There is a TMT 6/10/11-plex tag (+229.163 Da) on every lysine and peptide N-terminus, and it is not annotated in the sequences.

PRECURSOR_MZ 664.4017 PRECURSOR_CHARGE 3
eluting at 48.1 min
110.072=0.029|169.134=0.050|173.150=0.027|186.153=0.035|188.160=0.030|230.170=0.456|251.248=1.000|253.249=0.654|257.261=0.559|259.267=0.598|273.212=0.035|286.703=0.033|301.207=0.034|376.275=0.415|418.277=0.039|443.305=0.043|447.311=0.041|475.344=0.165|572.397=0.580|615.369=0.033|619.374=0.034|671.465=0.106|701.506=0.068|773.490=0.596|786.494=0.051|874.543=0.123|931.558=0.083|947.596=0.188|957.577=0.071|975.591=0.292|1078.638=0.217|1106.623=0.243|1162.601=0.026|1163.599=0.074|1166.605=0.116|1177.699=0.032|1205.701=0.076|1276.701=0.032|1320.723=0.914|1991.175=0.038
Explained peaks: 376.275 y(1) +K; 475.344 y(2) +V; 572.397 y(3) +P; 286.703 y(3)++; 671.465 y(4) +V; 786.494 y(5) +D; 301.207 b(1) +A; 773.490 b(3) +KD; 874.543 b(4) +T; 975.591 b(5) +T; 1106.623 b(6) +M; 1205.701 b(7) +V; 1320.723 b(8) +D; 957.577 b(5)-H2O; 273.212 a(1); 947.596 a(5); 1078.638 a(6); 1177.699 a(7); 1991.175 prec; 230.170 intact tag
Best candidate: AKDTTMVDVPVK - 0.99
Mods: only the fixed ones
Precursor mass error: +4.6 ppm
Share of listed intensity explained: 57%
Bonds covered: 10 of 11
From protein: Water stress and hypersensitive response domain-containing protein (KIW84_045346, A0A9D5AWM0)
Location: 84-95
Organism: Pisum sativum
Observed mass: 1990.183 Da
Order not fixed by the main ion series: K2-D3

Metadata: Sample origin: Lathyrus oleraceus subsp. oleraceus. Conditions of this sample: material: seed protein isolate. Proteins were digested with trypsin. Spectra from Q Exactive.